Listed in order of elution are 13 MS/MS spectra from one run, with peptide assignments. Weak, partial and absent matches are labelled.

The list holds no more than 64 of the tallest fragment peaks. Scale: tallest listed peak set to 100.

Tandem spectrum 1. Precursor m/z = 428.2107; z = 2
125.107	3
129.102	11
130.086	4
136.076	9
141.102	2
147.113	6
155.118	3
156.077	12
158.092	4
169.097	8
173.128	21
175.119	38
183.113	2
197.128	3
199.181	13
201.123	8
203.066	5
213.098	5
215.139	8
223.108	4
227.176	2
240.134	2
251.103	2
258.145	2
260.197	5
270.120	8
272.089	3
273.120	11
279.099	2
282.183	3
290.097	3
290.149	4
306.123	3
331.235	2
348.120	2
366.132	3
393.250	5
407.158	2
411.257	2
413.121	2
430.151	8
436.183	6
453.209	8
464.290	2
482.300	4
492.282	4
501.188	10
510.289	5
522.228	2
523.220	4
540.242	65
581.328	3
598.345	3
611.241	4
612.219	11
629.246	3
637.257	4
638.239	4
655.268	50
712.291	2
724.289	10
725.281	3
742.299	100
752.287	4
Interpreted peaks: 156.08 y1 +H; 213.10 y2 +G; 270.12 y3 +G; 430.15 y4 +C(+57.02); 501.19 y5 +A; 629.25 y6 +Q; 227.18 b2 +IL; 612.22 y6-NH3; 199.18 a2
Best candidate: ILQAC(+57.02)GGH
Conf.: high, 90%
Could also be: none in contention

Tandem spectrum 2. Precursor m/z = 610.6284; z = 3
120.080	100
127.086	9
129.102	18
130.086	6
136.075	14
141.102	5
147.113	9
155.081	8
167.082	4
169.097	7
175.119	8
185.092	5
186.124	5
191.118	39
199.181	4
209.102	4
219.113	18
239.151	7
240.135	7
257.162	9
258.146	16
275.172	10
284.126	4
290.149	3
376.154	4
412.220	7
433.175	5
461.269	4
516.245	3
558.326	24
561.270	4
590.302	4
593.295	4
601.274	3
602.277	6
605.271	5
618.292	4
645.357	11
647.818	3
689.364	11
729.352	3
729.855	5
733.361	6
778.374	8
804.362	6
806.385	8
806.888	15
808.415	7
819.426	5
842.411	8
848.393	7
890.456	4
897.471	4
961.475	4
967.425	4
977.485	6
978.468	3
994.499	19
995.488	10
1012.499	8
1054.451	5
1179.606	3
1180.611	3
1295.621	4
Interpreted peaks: 147.11 y1 +K; 275.17 y2 +Q; 461.27 y4 +SV; 558.33 y5 +P; 645.36 y6 +S; 808.42 y7 +Y; 994.50 y9 +GE; 1179.61 y10 +K(+57.02); 590.30 y10^2; 647.82 y11^2 +D; 729.35 y12^2 +Y; 806.39 y14^2 +GP; 219.11 b2 +FA; 129.10 y1-H2O; 130.09 y1-NH3; 257.16 y2-H2O; 258.15 y2-NH3; 191.12 a2; 127.09 int GP-CO; 155.08 int GP; 167.08 int SP-H2O; 185.09 int SP; 412.22 int PSVQ; 433.18 int GPYD; 561.27 int PYDK(+57.02); 618.29 int PYDK(+57.02)G; 120.08 immonium F; 136.08 immonium Y; 729.86 y12^2+i; 806.89 y14^2+i; 1180.61 y10+i
Best candidate: FAGPYDK(+57.02)GEYSPSVQK
Conf.: moderate, 75%
Could also be: none in contention

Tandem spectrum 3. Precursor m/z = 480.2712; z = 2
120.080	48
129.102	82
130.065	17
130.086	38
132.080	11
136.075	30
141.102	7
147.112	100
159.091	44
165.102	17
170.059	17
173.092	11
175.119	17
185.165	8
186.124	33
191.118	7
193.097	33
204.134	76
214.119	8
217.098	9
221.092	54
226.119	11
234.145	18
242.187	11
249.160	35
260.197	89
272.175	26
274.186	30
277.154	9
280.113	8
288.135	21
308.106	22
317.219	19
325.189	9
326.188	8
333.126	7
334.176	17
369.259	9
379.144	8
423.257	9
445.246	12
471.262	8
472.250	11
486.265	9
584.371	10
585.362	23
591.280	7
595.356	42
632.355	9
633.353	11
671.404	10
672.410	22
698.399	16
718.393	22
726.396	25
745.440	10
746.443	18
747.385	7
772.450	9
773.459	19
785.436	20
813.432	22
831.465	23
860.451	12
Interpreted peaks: 147.11 y1 +K; 234.15 y2 +S; 591.28 y5 +PEM; 747.39 y6 +R; 369.26 b3 +VLR; 595.36 b5 +PE; 726.40 b6 +M; 813.43 b7 +S; 129.10 y1-H2O; 130.09 y1-NH3; 185.17 a2; 698.40 a6; 785.44 a7; 471.26 precursor-H2O^2
Best candidate: VLRPEMSK
Conf.: very high, 99%
Could also be: none in contention

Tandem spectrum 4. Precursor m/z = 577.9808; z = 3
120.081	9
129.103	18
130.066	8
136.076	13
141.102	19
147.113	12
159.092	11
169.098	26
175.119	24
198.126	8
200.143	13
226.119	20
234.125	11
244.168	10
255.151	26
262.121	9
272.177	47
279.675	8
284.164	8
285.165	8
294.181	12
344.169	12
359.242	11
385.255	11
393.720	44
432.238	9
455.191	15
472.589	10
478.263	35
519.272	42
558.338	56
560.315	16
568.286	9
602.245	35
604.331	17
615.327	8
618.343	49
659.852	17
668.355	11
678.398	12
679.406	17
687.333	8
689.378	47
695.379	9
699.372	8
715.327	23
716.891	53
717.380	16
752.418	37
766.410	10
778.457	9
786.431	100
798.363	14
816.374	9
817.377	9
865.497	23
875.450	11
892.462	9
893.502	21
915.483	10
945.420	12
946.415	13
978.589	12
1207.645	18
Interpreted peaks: 175.12 y1 +R; 558.34 y4 +PK(+57.02)T; 279.68 y4^2; 752.42 y6 +GH; 865.50 y7 +L; 978.59 y8 +L; 1207.65 y10 +ND; 604.33 y10^2; 668.36 y11^2 +Q; 716.89 y12^2 +P; 478.26 y12^3; 659.85 y11-NH3^2; 272.18 a2; 455.19 int PQND; 159.09 immonium W
Best candidate: WLPQNDLLGHPK(+57.02)TR
Conf.: low, 55%
Could also be: WIPQNDLLGHPK(+57.02)TR [very low, 15%]
The sequence fits with Ile and with Leu.

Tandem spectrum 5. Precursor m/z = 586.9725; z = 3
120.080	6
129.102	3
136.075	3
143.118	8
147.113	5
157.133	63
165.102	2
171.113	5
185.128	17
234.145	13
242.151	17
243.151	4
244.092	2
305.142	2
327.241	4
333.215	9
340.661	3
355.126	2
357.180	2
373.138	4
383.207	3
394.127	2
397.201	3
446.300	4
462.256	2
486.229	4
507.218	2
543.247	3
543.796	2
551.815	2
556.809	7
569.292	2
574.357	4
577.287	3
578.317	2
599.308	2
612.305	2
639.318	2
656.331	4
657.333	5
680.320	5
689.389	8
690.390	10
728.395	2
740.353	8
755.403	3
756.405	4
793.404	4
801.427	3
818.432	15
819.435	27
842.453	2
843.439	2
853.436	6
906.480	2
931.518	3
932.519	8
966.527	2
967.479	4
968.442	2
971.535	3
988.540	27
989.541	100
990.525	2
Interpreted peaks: 147.11 y1 +K; 234.15 y2 +S; 462.26 y4 +DL; 577.29 y5 +D; 740.35 y6 +Y; 853.44 y7 +I; 966.53 y8 +I; 305.14 b5^2; 680.32 b6 +A; 340.66 b6^2; 793.40 b7 +L; 397.20 b7^2; 906.48 b8 +I; 129.10 y1-H2O; 728.40 y12-NH3^2; 756.41 y13-H2O^2; 136.08 immonium Y
Best candidate: DNGK(+57.02)HALIIYDDLSK
Conf.: very low, 25%
Could also be: (+57.02)-DNGKHALIIYDDLSK [very low, 5%]
The doubt is over which residue is modified.

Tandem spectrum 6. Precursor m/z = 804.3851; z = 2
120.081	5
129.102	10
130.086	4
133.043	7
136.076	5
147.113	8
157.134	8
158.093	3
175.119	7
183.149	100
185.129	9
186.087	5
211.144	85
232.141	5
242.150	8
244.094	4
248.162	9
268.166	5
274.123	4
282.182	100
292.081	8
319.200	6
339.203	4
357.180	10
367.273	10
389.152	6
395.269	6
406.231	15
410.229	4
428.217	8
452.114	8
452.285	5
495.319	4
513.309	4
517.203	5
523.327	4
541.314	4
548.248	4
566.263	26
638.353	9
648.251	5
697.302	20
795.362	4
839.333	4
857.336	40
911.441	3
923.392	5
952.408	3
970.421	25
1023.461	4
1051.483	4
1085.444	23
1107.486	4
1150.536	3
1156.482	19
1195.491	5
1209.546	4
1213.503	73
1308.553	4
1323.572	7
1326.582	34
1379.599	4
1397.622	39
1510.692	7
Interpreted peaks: 147.11 y1 +K; 248.16 y2 +T; 319.20 y3 +A; 406.23 y4 +S; 566.26 y5 +C(+57.02); 697.30 y6 +M; 857.34 y7 +C(+57.02); 970.42 y8 +I; 1085.44 y9 +D; 1156.48 y10 +A; 1213.50 y11 +G; 1326.58 y12 +L; 1397.62 y13 +A; 1510.69 y14 +L; 211.14 b2 +PL; 282.18 b3 +A; 395.27 b4 +L; 452.29 b5 +G; 523.33 b6 +A; 638.35 b7 +D; 129.10 y1-H2O; 130.09 y1-NH3; 548.25 y5-H2O; 839.33 y7-H2O; 952.41 y8-H2O; 1195.49 y11-H2O; 1379.60 y13-H2O; 183.15 a2; 367.27 a4; 157.13 int LA-CO; 185.13 int LA; 242.15 int ALG; 244.09 int GAD; 274.12 int IC(+57.02); 292.08 int C(+57.02)M; 357.18 int LGAD; 389.15 int DIC(+57.02); 133.04 immonium C(cam)
Best candidate: PLALGADIC(+57.02)MC(+57.02)SATK
Conf.: very high, 99%
Could also be: none in contention

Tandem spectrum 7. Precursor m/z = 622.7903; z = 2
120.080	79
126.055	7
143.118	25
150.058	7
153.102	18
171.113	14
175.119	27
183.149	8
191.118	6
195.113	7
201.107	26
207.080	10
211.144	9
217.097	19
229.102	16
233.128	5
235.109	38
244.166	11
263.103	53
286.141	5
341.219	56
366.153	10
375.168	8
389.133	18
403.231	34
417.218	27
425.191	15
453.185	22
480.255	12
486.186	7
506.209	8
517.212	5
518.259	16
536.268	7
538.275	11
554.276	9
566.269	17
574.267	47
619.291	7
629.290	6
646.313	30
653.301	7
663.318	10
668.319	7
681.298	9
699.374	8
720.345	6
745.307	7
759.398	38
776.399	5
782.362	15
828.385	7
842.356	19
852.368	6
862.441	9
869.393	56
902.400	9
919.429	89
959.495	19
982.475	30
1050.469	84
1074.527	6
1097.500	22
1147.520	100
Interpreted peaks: 175.12 y1 +R; 403.23 y3 +VE; 518.26 y4 +D; 646.31 y5 +Q; 759.40 y6 +L; 919.43 y7 +C(+57.02); 1050.47 y8 +M; 1147.52 y9 +P; 574.27 y9^2; 195.11 b2 +PP; 486.19 b4 +MC(+57.02); 842.36 b7 +LQD; 629.29 y5-NH3; 902.40 y7-NH3; 389.13 int PMC(+57.02)
Best candidate: PPMC(+57.02)LQDVER
Conf.: very high, 99%
Could also be: none in contention

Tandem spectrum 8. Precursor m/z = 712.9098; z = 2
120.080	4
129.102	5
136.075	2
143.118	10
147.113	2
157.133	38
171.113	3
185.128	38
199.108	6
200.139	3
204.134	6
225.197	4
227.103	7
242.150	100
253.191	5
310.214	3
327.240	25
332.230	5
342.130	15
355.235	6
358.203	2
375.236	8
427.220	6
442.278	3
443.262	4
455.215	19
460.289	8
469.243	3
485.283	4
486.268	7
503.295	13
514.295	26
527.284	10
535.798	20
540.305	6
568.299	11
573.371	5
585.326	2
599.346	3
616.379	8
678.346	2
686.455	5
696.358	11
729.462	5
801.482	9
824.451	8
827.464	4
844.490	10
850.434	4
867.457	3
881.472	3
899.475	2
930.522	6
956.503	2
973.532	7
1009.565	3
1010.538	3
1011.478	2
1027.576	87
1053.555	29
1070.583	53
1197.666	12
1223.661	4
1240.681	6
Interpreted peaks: 147.11 y1 +K; 204.13 y2 +G; 375.24 y3 +K(+43.01); 503.30 y4 +Q; 616.38 y5 +I; 729.46 y6 +L; 844.49 y7 +D; 973.53 y8 +E; 1070.58 y9 +P; 535.80 y9^2; 1240.68 y11 +GL; 185.13 b2 +AI; 242.15 b3 +G; 355.24 b4 +L; 696.36 b7 +PED; 129.10 y1-H2O; 485.28 y4-H2O; 486.27 y4-NH3; 599.35 y5-NH3; 827.46 y7-NH3; 956.50 y8-NH3; 1053.56 y9-NH3; 527.28 y9-NH3^2; 1223.66 y11-NH3; 678.35 b7-H2O; 157.13 a2; 327.24 a4; 143.12 int IG-CO; 171.11 int IG; 199.11 int PE-CO; 227.10 int PE; 342.13 int PED; 455.22 int LPED; 568.30 int PEDLI
Best candidate: AIGLPEDLIQK(+43.01)GK
Conf.: high, 90%
Could also be: none in contention

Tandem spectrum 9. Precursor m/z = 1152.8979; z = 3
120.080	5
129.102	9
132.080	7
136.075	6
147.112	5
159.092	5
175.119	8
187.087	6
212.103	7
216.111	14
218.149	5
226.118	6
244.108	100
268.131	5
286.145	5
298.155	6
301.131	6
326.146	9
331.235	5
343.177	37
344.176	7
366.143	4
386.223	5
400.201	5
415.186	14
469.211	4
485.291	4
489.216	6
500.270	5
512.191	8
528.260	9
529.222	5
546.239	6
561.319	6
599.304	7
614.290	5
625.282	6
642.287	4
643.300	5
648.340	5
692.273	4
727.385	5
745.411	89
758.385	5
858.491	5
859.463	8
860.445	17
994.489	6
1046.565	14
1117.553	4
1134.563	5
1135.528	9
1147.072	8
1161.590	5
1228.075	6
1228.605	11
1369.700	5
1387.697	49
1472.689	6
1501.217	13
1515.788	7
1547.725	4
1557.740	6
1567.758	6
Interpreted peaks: 147.11 y1 +K; 218.15 y2 +A; 331.24 y3 +L; 561.32 y5 +TE; 745.41 y7 +PS; 858.49 y8 +I; 1046.57 y10 +ST; 1161.59 y11 +D; 1387.70 y13 +PE; 1515.79 y14 +K; 758.39 y14^2; 994.49 y18^2; 1147.07 y21^2 +SFA; 1228.61 y22^2 +Y; 1472.69 y26^2; 1501.22 y27^2 +G; 1557.74 y28^2 +L; 244.11 b2 +GW; 343.18 b3 +V; 129.10 y1-H2O; 727.39 y7-H2O; 1369.70 y13-H2O; 216.11 a2; 212.10 int PN; 326.15 int PNN; 599.30 int PSTELA; 120.08 immonium F; 136.08 immonium Y; 159.09 immonium W
Best candidate: GWVLGPNNYYSFASQ(+0.98)QQKPEDSTIPSTELAK
Conf.: very low, 30%
Could also be: GWVLGPNNYYSFASQQ(+0.98)QKPEDSTIPSTELAK [very low, 30%]; GWVLGPNNYYSFASQQQ(+0.98)KPEDSTIPSTELAK [very low, 25%]
The doubt is over which residue is modified.

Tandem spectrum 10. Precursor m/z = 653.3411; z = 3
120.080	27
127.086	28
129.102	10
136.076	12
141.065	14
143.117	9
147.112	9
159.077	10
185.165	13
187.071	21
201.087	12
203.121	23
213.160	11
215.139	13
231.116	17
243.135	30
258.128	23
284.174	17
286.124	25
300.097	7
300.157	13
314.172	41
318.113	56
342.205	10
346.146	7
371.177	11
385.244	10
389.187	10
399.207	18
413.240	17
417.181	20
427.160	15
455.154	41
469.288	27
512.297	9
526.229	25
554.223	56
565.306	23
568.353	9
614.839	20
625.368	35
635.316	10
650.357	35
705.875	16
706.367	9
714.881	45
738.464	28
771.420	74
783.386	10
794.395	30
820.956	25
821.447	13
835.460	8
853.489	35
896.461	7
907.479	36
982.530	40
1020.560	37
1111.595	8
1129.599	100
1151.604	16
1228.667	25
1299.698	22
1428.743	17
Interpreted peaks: 147.11 y1 +K; 284.17 y2 +H; 469.29 y3 +K(+57.02); 568.35 y4 +V; 625.37 y5 +G; 738.46 y6 +L; 853.49 y7 +D; 982.53 y8 +E; 1129.60 y9 +F; 565.31 y9^2; 1228.67 y10 +V; 614.84 y10^2; 1299.70 y11 +A; 650.36 y11^2; 1428.74 y12 +E; 714.88 y12^2; 771.42 y13^2 +I; 820.96 y14^2 +V; 187.07 b2 +AD; 318.11 b3 +M; 417.18 b4 +V; 129.10 y1-H2O; 1111.60 y9-H2O; 705.88 y12-H2O^2; 706.37 y12-NH3^2; 300.10 b3-H2O; 159.08 a2; 389.19 a4; 185.17 int VI-CO; 201.09 int EA; 203.12 int MV-CO; 213.16 int VI; 215.14 int IE-CO; 231.12 int MV; 243.14 int IE; 300.16 int EAV; 314.17 int IEA; 342.21 int VIE; 346.15 int DMV; 413.24 int VIEA; 120.08 immonium F
Best candidate: ADMVIEAVFEDLGVK(+57.02)HK
Conf.: high, 90%
Could also be: none in contention

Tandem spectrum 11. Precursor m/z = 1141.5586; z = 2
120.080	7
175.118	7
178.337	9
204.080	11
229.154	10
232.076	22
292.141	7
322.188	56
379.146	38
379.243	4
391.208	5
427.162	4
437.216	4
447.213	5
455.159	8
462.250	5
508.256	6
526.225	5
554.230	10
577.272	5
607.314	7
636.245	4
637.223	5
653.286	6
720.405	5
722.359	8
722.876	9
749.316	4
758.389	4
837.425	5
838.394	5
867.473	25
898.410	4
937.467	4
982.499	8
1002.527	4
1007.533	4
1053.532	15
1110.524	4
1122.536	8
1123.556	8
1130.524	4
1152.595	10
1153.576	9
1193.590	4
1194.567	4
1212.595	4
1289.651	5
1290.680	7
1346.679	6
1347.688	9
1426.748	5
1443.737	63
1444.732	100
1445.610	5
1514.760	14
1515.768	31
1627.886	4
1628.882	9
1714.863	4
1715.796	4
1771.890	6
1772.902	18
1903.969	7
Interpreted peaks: 175.12 y1 +R; 322.19 y2 +F; 437.22 y3 +D; 508.26 y4 +A; 607.31 y5 +V; 720.41 y6 +L; 867.47 y7 +F; 982.50 y8 +D; 1053.53 y9 +A; 1152.60 y10 +V; 1289.65 y11 +H; 1346.68 y12 +G; 1443.74 y13 +P; 722.36 y13^2; 1514.76 y14 +A; 1627.89 y15 +L; 1714.86 y16 +S; 1771.89 y17 +G; 232.08 b2 +C(+57.02)A; 379.15 b3 +F; 749.32 b7-H2O; 204.08 a2; 292.14 int PGH; 391.21 int PGHV; 577.27 int PGHVAD; 120.08 immonium F; 1347.69 y12+i; 1444.73 y13+i; 1515.77 y14+i; 1628.88 y15+i; 1772.90 y17+i
Best candidate: C(+57.02)AFMGSLAPGHVADFLVADFR selected as M+1
Conf.: high, 90%
Could also be: none in contention

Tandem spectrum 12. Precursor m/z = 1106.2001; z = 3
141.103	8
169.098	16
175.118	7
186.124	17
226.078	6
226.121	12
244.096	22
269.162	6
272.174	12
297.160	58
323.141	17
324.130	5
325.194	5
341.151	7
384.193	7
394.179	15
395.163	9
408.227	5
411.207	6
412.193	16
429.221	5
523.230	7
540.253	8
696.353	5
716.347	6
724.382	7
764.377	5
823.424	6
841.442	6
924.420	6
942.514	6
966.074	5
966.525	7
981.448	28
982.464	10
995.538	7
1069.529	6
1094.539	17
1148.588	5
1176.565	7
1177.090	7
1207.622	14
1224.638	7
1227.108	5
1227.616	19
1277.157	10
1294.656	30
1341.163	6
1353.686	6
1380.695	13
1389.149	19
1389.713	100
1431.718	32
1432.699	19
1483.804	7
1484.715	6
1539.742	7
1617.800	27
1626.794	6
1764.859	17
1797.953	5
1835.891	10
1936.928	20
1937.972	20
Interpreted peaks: 175.12 y1 +R; 764.38 y6; 924.42 y7 +C(+57.02); 981.45 y8 +G; 1094.54 y9 +L; 1207.62 y10 +L; 1294.66 y11 +S; 1431.72 y12 +H; 716.35 y12^2; 1617.80 y13 +W; 1764.86 y14 +F; 1835.89 y15 +A; 1936.93 y16 +T; 1176.57 y21^2; 1227.11 y22^2 +T; 244.10 b2 +EN; 341.15 b3 +P; 412.19 b4 +A; 540.25 b5 +Q; 1380.70 b15; 226.08 b2-H2O; 323.14 b3-H2O; 394.18 b4-H2O; 395.16 b4-NH3; 523.23 b5-NH3; 384.19 a4; 226.12 int PGA; 297.16 int PAQ
Best candidate: ENPAQPGAVTGSATVTAFWHSLLGC(+57.02)C(+57.02)QLTSR
Conf.: high, 90%
Could also be: none in contention

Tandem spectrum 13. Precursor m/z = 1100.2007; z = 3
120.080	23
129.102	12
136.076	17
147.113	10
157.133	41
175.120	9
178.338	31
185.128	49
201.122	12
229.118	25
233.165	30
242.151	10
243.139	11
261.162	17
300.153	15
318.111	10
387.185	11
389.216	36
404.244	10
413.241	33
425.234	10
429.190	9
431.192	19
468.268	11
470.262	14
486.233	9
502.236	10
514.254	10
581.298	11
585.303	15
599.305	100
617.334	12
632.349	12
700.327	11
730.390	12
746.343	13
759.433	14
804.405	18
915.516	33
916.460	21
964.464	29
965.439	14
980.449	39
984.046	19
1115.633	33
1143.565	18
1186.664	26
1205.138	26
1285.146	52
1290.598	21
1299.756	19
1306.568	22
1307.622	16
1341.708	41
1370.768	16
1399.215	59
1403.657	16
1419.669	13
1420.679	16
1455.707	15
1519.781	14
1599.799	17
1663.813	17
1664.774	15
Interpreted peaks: 147.11 y1 +K; 599.31 y5; 300.15 y5^2; 746.34 y6 +M(+15.99); 980.45 y8 +PH; 1306.57 y10 +YY; 1419.67 y11 +L; 1663.81 y13 +MI; 185.13 b2 +AI; 413.24 b4 +ID; 129.10 y1-H2O; 387.19 y3-H2O; 581.30 y5-H2O; 916.46 y8-CH4SO; 1599.80 y13-CH4SO; 1143.57 y19-H2O^2; 157.13 a2; 136.08 immonium Y; 1420.68 y11+i
Best candidate: AIIDMYTEGVADLEIMILYYPHM(+15.99)PPEEK selected as M+1
Conf.: high, 85%
Could also be: none in contention

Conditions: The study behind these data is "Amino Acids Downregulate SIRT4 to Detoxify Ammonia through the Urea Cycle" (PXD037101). The sample comes from Mus musculus. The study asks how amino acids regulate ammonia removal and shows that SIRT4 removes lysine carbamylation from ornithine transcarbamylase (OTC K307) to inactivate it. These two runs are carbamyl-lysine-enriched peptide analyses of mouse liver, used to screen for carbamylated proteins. FASP digestion with trypsin, immunoaffinity enrichment of carbamyl-lysine peptides with a pan-anti-carbamyl lysine antibody, desalting; nanoLC C18 reversed-phase on an Orbitrap Fusion Lumos, data-dependent acquisition with HCD fragmentation. Conditions of this sample: material: liver; extract: carbamyl-lysine peptide immunoenrichment. Enzymatic digestion was performed using trypsin. The mass spectrometer used was Orbitrap Fusion Lumos, with HCD as the fragmentation method.